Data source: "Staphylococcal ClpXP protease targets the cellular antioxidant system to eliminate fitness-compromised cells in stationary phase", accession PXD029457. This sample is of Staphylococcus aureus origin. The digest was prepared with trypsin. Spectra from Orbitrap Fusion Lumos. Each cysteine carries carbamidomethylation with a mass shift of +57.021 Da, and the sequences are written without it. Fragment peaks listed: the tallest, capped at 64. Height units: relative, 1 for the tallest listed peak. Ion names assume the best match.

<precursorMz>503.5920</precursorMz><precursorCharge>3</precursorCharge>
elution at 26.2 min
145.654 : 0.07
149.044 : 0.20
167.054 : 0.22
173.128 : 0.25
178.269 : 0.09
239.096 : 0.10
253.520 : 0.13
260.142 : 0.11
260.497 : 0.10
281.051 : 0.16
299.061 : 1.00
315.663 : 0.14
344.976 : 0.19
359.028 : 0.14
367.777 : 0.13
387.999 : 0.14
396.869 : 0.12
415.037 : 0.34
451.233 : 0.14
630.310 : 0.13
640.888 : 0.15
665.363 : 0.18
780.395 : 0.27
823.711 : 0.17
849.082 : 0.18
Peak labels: y3 +FER (451.233) | y5 +TI (665.363) | y6 +D (780.395) | b5 (630.310) | b5^2 (315.663)
Matches:
- HHLNQVDTIFER [fairly high, 90%]
Modified residues: none | Chemical formula: C66H101N21O20 | Protein match: Adenylosuccinate lyase (purB, Q99SX9) | Protein positions: 416-427 | Protein's organism: Staphylococcus aureus | Order not shown by the fragments: H1-Q5, T8-I9, F10-R12